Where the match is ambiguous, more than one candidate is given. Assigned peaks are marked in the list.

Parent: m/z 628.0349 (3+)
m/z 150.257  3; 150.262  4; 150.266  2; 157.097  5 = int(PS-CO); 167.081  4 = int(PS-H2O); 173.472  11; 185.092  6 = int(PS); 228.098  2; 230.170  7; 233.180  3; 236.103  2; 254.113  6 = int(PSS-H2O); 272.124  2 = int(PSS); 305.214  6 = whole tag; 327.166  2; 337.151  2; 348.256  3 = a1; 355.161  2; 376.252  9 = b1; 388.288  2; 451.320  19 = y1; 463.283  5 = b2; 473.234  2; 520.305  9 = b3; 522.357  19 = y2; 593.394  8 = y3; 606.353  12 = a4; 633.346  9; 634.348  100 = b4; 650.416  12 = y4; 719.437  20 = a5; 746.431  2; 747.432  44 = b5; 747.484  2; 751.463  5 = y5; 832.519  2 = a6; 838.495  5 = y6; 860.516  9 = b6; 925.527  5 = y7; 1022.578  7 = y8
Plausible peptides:
#1 (itraq8)-ASGNIIPSSTGAAK(itraq8) | 99%
Molecular formula: C67[13C]14H140N22[15N]2O26
Monoisotopic mass: 1881.0781 Da
Matched intensity: 85%
Cleavages seen: 13 of 13
Peptide ends: one end was not made by the enzyme

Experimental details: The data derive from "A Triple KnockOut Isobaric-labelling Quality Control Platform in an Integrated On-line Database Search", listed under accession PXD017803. The sample analysed here came from Saccharomyces cerevisiae. The study presents a quality control platform for isobaric-tag (TMTpro) quantification built on a Triple Knock-Out yeast digest standard, in which knockout channels reveal ratio compression from ion interference. Labelled standard digests are acquired with different acquisition methods to compare interference and instrument performance. Enzyme used for proteolysis: trypsin. The data were collected using HCD fragmentation.